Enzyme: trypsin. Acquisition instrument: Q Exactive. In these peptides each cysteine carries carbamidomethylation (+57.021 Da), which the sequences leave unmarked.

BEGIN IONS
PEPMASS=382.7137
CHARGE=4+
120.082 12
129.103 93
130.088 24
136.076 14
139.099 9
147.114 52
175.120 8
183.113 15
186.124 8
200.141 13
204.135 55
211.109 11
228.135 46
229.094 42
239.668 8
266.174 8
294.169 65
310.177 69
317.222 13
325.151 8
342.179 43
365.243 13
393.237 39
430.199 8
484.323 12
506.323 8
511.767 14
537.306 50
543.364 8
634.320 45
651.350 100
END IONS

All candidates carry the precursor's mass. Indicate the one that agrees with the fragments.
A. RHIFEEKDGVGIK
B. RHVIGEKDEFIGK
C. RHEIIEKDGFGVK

B, peptide RHVIGEKDEFIGK. The counts of b and y ions that match are 4 for A, 7 for B and 2 for C.

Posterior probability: 99%
Annotated peaks: 147.114 y(1), 204.135 y(2), 317.222 y(3), 511.767 y(9)++, 294.169 b(2), 393.237 b(3), 506.323 b(4), 129.103 y(1)-H2O, 130.088 y(1)-NH3, 186.124 y(2)-H2O, 266.174 a(2), 365.243 a(3), 430.199 int GEKD, 120.082 imm F